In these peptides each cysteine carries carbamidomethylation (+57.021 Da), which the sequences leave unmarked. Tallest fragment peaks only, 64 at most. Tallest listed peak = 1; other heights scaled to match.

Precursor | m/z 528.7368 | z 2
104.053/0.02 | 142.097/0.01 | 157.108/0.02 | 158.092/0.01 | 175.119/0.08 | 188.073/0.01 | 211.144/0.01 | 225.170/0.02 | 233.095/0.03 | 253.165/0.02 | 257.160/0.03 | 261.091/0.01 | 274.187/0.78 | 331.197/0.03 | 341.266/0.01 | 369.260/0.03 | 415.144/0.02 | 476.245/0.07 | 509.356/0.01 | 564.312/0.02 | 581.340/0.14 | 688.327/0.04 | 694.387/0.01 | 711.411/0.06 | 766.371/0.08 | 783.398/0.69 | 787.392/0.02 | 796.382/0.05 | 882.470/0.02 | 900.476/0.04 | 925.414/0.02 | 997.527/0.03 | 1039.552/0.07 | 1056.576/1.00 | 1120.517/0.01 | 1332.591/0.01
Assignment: MESSFGSPSK
P(correct): 0.90
Formula: C44H69N11O17S
Calculated mass: 1055.4594 Da
Precursor error: -0.3 ppm
Matched intensity: 4%
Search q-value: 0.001
Observed mass: 1055.459 Da
Annotated peaks: 796.382 (y8); 331.197 (y3); 233.095 (a2); 925.414 (y9); 104.053 (imm M); 261.091 (b2)

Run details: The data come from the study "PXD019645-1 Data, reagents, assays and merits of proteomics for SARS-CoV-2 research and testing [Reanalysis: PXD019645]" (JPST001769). The sample was digested using trypsin. Acquired on Orbitrap Fusion Lumos.